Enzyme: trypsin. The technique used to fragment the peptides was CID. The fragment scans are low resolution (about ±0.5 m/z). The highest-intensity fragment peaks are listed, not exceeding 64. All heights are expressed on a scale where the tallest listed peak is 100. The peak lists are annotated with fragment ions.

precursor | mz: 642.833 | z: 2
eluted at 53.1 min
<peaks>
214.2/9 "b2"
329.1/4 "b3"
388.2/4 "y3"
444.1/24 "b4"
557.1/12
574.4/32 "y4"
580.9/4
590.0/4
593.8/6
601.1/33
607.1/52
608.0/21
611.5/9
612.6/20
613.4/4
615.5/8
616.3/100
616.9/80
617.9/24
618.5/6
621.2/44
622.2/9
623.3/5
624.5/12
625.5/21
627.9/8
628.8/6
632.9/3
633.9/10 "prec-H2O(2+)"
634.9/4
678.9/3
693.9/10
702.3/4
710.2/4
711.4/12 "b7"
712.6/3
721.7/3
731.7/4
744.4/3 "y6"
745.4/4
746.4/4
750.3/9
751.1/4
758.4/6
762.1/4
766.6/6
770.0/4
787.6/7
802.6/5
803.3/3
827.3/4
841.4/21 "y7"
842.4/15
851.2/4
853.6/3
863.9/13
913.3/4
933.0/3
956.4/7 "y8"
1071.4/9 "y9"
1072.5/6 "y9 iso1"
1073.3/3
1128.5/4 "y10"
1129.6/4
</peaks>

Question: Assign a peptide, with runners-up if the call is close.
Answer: (cam)-VGDDPAVWQLK
How sure: fairly confident, 85%